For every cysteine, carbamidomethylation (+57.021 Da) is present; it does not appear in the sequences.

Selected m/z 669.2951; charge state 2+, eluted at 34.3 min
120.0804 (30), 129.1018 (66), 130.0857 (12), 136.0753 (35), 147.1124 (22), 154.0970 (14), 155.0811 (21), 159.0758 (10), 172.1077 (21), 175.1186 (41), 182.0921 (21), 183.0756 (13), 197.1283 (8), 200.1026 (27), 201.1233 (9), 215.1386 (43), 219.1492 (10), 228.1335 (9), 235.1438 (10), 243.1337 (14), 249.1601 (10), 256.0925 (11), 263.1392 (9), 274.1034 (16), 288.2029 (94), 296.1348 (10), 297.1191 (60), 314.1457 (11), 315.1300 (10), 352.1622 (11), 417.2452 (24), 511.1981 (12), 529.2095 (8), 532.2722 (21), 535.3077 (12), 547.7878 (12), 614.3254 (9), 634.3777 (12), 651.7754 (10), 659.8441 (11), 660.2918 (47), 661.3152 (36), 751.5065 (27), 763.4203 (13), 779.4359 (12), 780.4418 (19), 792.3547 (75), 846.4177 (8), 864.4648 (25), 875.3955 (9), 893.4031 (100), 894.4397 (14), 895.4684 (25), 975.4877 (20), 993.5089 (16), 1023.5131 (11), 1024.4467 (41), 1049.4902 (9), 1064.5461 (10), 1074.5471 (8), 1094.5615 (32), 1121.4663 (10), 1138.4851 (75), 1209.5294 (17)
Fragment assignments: y1 +R at 175.1186, y2 +L at 288.2029, y3 +E at 417.2452, y4 +D at 532.2722, y5 +E at 661.3152, y6 +M at 792.3547, y7 +T at 893.4031, y8 +M at 1024.4467, y9 +N at 1138.4851, y10 +A at 1209.5294, b2 +QA at 200.1026, b3 +N at 314.1457, y7-H2O at 875.3955, y9-NH3 at 1121.4663, b2-H2O at 182.0921, b2-NH3 at 183.0756, b3-H2O at 296.1348, b3-NH3 at 297.1191, b5-NH3 at 529.2095, a2 at 172.1077, parent-H2O^2+ at 660.2918, internal EL-CO at 215.1386, internal EL at 243.1337
Peptide candidates:
* QANMTMEDELR [0.99]
Modifications: none | Intensity explained: 56% | Bonds covered: 10 of 10 | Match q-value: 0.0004 | Neutral mass: 1336.576 Da | Order not shown by the fragments: none

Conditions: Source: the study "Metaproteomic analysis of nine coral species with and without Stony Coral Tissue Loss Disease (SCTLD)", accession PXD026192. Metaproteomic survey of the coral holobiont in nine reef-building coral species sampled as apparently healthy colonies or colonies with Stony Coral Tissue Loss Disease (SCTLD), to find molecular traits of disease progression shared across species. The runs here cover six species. Coral skeleton with tissue was lysed in 5% SDS by brushing and tip sonication, then reduced (DTT), alkylated (CAA) and trypsin-digested on micro S-traps; label-free bottom-up LC-MS/MS on an Orbitrap Fusion Lumos. Recorded for this sample: organism: Meandrina meandrites; material: coral nubbin (tissue with skeleton). enzyme=trypsin. Source instrument: Orbitrap Fusion Lumos.